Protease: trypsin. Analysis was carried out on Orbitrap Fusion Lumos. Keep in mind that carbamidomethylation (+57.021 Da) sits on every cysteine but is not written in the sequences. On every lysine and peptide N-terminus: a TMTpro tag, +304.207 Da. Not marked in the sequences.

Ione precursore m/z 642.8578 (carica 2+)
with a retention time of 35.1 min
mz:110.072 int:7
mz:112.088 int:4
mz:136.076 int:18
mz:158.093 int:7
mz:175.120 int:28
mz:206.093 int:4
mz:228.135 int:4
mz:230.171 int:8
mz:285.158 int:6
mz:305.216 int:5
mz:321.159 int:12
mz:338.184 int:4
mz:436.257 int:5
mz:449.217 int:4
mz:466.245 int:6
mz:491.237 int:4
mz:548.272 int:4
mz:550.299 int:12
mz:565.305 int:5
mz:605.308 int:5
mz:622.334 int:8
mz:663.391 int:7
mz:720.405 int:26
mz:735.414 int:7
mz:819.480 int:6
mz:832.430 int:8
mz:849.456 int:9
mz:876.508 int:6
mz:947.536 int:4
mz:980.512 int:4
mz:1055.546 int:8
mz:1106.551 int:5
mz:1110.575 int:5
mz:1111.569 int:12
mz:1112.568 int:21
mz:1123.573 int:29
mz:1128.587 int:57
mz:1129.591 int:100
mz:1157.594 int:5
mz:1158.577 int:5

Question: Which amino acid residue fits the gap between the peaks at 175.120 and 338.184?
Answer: Gap of 163.064 observed, consistent with residue mass 163.063 for tyrosine (Y).

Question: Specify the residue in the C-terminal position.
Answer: Arginine, written R.

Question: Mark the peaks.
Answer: y1 175.120; y2 338.184; y4 466.245; y5 565.305; y6 622.334; y7 735.414; y8 849.456; b1 436.257; b2 550.299; b3 663.391; b4 720.405; b5 819.480; b6 876.508; b7 947.536; b8 1110.575; y1-NH3 158.093; y2-NH3 321.159; y4-NH3 449.217; y5-NH3 548.272; y6-NH3 605.308; y8-NH3 832.430; int. NL 228.135; int. NLG 285.158; imm R-NH3 112.088; imm Y 136.076; cleaved tag 305.216

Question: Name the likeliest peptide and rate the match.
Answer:
- MNLGVGAYR	confident, 99%

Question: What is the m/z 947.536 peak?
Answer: m/z 947.536, ion b7, the first 7 residues (MNLGVGA), charge 1+.

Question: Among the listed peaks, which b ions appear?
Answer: b1, b2, b3, b4, b5, b6, b7 and b8.